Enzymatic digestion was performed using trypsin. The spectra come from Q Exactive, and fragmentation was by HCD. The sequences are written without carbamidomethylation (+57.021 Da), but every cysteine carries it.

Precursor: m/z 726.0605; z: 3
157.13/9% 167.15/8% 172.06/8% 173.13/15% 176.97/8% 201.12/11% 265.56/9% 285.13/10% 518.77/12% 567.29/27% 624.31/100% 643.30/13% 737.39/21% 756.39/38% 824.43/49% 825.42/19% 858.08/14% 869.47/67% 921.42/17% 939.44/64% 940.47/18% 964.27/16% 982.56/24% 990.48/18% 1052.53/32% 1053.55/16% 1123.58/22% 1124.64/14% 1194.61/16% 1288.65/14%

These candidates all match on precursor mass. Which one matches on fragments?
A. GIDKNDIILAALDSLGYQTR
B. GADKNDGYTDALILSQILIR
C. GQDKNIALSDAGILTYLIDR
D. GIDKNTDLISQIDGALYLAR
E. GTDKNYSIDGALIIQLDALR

A, GIDKNDIILAALDSLGYQTR. Matched b and y fragment ions: 13 for A, 0 for B, 0 for C, 0 for D and 0 for E.

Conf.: 0.99
Ion assignments: 624.31: y5, 869.47: b8, 939.44: y8, 824.43: y7, 756.39: b7, 1052.53: y9, 567.29: y4, 982.56: b9, 1123.58: y10, 737.39: y6, 1194.61: y11, 173.13: internal-SL-CO, 1124.64: b11, 643.30: b6, 201.12: internal-SL